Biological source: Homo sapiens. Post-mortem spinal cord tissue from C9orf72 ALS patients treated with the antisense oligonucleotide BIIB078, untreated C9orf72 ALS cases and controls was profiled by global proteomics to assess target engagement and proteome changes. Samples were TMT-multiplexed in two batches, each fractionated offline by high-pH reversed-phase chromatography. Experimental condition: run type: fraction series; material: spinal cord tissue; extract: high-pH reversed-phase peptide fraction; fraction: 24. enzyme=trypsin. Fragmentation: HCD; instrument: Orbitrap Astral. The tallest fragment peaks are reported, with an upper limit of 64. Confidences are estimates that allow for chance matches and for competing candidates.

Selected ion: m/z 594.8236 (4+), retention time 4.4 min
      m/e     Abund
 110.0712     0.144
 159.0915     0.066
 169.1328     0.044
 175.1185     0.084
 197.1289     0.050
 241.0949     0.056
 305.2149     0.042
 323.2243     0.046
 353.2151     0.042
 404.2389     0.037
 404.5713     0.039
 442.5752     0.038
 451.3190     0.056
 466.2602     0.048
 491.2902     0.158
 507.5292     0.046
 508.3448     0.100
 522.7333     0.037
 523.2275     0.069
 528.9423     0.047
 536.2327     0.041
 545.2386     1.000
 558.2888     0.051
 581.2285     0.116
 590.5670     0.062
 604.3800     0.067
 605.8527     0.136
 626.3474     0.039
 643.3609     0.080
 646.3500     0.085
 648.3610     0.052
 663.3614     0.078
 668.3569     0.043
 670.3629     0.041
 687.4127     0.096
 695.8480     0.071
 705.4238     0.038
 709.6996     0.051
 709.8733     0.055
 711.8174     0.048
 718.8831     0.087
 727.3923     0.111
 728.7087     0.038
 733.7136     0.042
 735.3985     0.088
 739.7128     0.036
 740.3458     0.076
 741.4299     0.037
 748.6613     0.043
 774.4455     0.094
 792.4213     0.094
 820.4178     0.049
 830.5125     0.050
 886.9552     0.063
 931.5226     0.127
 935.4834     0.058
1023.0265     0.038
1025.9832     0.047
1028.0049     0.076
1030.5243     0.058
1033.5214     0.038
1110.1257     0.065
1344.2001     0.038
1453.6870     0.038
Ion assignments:
y1	451.3190
y2	508.3448
y5	830.5125
y8^2+	605.8527
y8^3+	404.2389
y9^2+	663.3614
y9^3+	442.5752
y10^2+	727.3923
y11^3+	528.9423
y13^2+	886.9552
b1	491.2902
b2	604.3800
b3	705.4238
b9^2+	695.8480
y10-NH3^2+	718.8831
b3-H2O	687.4127
b4-H2O	774.4455
parent-NH3^4+	590.5670
imm H	110.0712
imm W	159.0915
intact tag	305.2149
y8^3+ isotope	404.5713
Proposed sequence: [TMTpro]-WLTSMQDHSRPPQGK[TMTpro] [secure]
Modified residues: a TMTpro tag on the N-terminus and a TMTpro tag on K15
Calculated monoisotopic mass: 2375.2665 Da
Share of listed intensity explained: 34%
Bonds covered: 11 of 14
From protein: Gem-associated protein 5 (GEMIN5, Q8TEQ6)
Residues whose order the peaks leave open: H8-S9, P11-Q13